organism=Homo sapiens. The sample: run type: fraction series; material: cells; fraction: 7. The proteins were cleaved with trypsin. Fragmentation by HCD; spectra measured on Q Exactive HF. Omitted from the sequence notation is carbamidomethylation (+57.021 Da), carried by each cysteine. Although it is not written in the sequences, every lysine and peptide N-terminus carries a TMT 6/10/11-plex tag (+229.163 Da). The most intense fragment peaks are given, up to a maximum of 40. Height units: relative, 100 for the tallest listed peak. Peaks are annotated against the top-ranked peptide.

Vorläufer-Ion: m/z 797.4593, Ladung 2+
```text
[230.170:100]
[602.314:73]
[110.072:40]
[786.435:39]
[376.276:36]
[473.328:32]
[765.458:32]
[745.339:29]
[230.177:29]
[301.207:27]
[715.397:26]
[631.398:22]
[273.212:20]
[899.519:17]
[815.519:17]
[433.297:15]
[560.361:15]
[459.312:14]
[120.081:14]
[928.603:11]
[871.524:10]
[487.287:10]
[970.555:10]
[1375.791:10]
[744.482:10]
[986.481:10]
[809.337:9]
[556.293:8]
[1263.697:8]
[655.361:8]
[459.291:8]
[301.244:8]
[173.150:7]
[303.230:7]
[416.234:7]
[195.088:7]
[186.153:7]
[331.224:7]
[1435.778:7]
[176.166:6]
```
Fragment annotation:
intact tag: 230.170
a1: 273.212
b1: 301.207
y1: 376.276
a2: 459.291
y2-CH4SO: 459.312
b2: 487.287
y3-CH4SO: 560.361
b3: 602.314
y4-CH4SO: 631.398
b4: 715.397
y5-CH4SO: 744.482
prec-CH4SO++: 765.458
b5: 786.435
y6-CH4SO: 815.519
a6: 871.524
b6: 899.519
y7-CH4SO: 928.603
b7: 970.555
Best match: AWDIAIATM[+15.9949]K
Certainty: 99%
Close rivals: n/a
PTMs: oxidation on M9
Molecular formula: C67[13C]8H122N14[15N]2O19S
Precursor error: +2.4 ppm
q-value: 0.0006
Source protein: Peptidyl-prolyl cis-trans isomerase FKBP4 (FKBP4, Q02790)
Measured neutral mass: 1592.904 Da
Residues the ladder does not order: T8-M9